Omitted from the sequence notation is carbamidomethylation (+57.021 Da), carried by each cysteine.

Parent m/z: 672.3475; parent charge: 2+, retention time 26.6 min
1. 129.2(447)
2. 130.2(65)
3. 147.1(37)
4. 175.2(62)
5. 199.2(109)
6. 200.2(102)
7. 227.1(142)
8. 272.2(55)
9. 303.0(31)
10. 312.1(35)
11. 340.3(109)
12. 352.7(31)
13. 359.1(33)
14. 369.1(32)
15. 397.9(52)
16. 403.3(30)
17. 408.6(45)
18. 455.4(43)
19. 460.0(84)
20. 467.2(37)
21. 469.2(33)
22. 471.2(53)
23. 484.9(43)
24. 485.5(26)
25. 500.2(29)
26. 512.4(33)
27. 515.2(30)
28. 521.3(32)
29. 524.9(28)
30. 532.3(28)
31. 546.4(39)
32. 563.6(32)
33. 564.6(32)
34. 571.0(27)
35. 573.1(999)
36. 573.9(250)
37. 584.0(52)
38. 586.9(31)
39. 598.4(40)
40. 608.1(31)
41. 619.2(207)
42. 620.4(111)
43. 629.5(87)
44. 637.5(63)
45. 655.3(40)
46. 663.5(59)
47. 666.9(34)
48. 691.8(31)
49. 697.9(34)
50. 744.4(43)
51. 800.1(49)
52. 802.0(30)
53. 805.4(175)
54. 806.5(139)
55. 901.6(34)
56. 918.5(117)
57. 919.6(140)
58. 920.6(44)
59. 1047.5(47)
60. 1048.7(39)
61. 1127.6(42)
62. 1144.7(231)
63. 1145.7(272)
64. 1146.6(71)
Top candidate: AKPEIWSYGHR
Certainty: very strong
Close rivals: nothing close
PTMs: none
Chemical formula: C62H90N18O16
Error: +1.7 ppm
Matched intensity: 43%
Bonds covered: 9 of 10
Fragment annotation: 175.2 is y1 | 200.2 is b2 | 312.1 is y2 | 369.1 is y3 | 403.3 is y6++ | 460.0 is y7++ | 532.3 is y4 | 573.1 is y9++ | 619.2 is y5 | 620.4 is y5 isotope | 663.5 is prec-H2O++ | 805.4 is y6 | 918.5 is y7 | 1047.5 is y8 | 1048.7 is y8 isotope | 1127.6 is y9-NH3 | 1144.7 is y9

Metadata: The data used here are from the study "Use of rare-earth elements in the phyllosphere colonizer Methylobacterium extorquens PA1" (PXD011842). The specimen is from Methylorubrum extorquens PA1. The sample: strain: PA1; material: bacterial cells; setting: in planta (Arabidopsis thaliana phyllosphere). enzyme=trypsin. Which instrument and fragmentation? Orbitrap Fusion and HCD. The fragment scans are low resolution (about ±0.5 m/z).